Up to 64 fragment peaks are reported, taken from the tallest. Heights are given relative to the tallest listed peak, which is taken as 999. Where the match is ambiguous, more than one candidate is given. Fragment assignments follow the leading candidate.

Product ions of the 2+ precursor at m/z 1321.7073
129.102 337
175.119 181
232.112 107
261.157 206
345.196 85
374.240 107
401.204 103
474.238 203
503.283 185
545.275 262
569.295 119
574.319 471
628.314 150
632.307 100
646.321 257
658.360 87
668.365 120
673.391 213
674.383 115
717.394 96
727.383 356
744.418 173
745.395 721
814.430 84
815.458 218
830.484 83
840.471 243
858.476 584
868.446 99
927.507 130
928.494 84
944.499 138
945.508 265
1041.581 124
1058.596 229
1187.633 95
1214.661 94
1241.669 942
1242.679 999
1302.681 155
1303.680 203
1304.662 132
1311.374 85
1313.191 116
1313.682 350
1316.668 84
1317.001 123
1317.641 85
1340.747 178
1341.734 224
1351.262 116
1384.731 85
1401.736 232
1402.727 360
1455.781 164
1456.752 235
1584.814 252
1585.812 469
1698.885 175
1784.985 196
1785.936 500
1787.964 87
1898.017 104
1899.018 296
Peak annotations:
ion	m/z
y2 +NK	261.157
y3 +L	374.240
y4 +E	503.283
y5 +A	574.319
y6 +V	673.391
y7 +A	744.418
y8 +A	815.458
y9 +E	944.499
y12 +PSL	1241.669
y13 +V	1340.747
y14 +D	1455.781
y15 +E	1584.814
y18 +ISI	1898.017
b3 +ICK	345.196
b4 +E	474.238
b5 +A	545.275
b6 +T	646.321
b7 +V	745.395
b8 +I	858.476
b9 +S	945.508
b10 +I	1058.596
b11 +E	1187.633
b12 +D	1302.681
b13 +V	1401.736
b15 +PS	1585.812
b16 +L	1698.885
y1-H2O	129.102
b6-H2O	628.314
b7-H2O	727.383
b8-H2O	840.471
b9-H2O	927.507
b9-NH3	928.494
b10-NH3	1041.581
a7	717.394
a8	830.484
precursor-NH3++	1313.191
int. CK	232.112
int. EATV	401.204
int. PSLEAA	569.295
y12 M+1	1242.679
b12 M+1	1303.680
precursor-NH3++ M+1	1313.682
b13 M+1	1402.727
Possible peptides:
* ICKEATVISIEDVPSLEAAVAELNK, confident, 99%
PTMs: none | Formula: C115H196N28O40S | Monoisotopic mass: 2641.3884 Da | Precursor mass error: +4.4 ppm | Matched intensity: 78% | Organism: Akkermansia muciniphila

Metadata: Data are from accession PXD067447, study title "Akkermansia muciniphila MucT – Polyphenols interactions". The sample comes from Akkermansia muciniphila ATCC BAA-835. Experimental condition: strain: MucT (ATCC BAA-835); material: cells; medium: basal medium; treatment: vehicle control; time: 21 h. Enzymatic digestion was performed using trypsin. For these measurements the instrument was Orbitrap Exploris 480 and fragmentation was done by HCD.